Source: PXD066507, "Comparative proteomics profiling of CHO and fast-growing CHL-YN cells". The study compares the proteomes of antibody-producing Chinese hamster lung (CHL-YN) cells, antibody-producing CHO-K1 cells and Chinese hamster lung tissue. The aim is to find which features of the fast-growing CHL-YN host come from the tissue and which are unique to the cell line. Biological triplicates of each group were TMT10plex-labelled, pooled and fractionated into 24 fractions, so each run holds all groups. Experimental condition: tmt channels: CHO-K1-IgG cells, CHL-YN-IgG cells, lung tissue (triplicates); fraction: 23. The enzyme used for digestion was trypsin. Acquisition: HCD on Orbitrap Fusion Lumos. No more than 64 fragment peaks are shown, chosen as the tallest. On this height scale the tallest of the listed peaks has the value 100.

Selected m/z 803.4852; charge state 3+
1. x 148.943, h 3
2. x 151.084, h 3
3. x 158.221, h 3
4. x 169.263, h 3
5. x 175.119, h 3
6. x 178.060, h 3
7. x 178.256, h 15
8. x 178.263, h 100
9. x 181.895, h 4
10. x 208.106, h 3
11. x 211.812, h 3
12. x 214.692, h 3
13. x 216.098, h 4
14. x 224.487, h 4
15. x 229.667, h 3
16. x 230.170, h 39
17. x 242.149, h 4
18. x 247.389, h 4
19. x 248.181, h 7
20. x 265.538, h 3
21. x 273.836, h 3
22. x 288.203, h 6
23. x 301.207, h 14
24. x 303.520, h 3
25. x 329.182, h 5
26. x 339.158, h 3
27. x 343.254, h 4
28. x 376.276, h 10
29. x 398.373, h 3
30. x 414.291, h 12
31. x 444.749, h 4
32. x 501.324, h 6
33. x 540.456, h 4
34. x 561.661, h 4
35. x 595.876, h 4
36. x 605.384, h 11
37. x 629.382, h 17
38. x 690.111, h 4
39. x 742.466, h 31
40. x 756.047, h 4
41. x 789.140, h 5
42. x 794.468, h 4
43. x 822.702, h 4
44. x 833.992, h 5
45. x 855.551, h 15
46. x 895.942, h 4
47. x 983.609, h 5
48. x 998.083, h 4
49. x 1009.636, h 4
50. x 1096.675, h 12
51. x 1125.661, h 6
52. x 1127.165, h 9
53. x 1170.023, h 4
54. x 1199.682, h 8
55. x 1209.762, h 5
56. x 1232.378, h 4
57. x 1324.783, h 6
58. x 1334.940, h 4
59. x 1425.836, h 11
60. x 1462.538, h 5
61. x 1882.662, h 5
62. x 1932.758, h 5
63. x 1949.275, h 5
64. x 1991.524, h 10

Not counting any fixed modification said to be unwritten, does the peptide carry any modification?
Yes. What should be reported: a TMT 6/10/11-plex tag on the N-terminus, a TMT 6/10/11-plex tag on K14 and a TMT 6/10/11-plex tag on K15.

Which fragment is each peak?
[(376.276, "y1"), (1009.636, "y4"), (1096.675, "y5"), (1209.762, "y6"), (605.384, "y6++"), (1324.783, "y7"), (1425.836, "y8"), (833.992, "y10++"), (998.083, "y13++"), (301.207, "b1"), (414.291, "b2"), (501.324, "b3"), (629.382, "b4"), (742.466, "b5"), (855.551, "b6"), (983.609, "b7"), (1199.682, "b9"), (329.182, "int ISQ"), (230.170, "intact tag")]

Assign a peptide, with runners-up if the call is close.
(tmt)-AISQLLQTDLSEFK(tmt)K(tmt)
ID confidence: confident
Could also be: none